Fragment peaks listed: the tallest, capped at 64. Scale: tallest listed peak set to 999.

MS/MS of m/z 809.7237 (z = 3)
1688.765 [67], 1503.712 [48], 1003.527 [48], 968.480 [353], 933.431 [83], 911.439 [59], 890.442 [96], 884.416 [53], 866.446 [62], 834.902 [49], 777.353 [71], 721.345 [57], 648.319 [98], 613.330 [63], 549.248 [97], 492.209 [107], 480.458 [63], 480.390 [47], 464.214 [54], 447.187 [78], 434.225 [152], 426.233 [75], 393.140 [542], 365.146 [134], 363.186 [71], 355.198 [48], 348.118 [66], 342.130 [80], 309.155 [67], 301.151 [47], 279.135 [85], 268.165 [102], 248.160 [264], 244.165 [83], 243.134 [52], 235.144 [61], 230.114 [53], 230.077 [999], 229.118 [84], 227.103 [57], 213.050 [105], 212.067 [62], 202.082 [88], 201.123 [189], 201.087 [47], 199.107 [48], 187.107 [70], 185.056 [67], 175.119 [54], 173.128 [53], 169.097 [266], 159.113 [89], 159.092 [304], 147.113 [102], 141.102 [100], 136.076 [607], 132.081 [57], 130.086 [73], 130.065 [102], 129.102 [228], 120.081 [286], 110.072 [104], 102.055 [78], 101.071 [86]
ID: DNYVPAVSALEQDIIEVDADTK with a sodium ion in place of a proton (+21.982 Da); the site is not settled
Match probability: 90%
Other candidates: none
Source protein: Small ribosomal subunit protein eS17 (RpS17, P17704)
Residues: 82-103
Protein's organism: Drosophila melanogaster
Neutral mass: 2426.149 Da
Annotation: 101.07 Imm-Q; 102.06 Imm-E; 129.10 y1-H2O; 130.09 y1-NH3; 136.08 Imm-Y; 141.10 internal PA-CO; 147.11 y1; 159.11 internal VS-CO; 169.10 internal PA; 187.11 internal VS; 201.12 internal DI-CO; 202.08 a2; 212.07 b2-H2O; 213.05 b2-NH3; 229.12 internal DI; 230.08 b2; 243.13 internal IE; 248.16 y2; 268.17 internal VPA; 355.20 internal PAVS; 363.19 y3; 365.15 a3; 393.14 b3; 426.23 internal PAVSA; 434.23 y4; 464.21 a4; 492.21 b4; 549.25 y5; 648.32 y6; 834.90 y15(2+); 890.44 y8; 911.44 y17-NH3(2+); 968.48 y18(2+); 1003.53 y9

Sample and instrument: Taxonomy: Drosophila melanogaster. Enzyme used for proteolysis: trypsin. Instrument and fragmentation method: Q Exactive, HCD.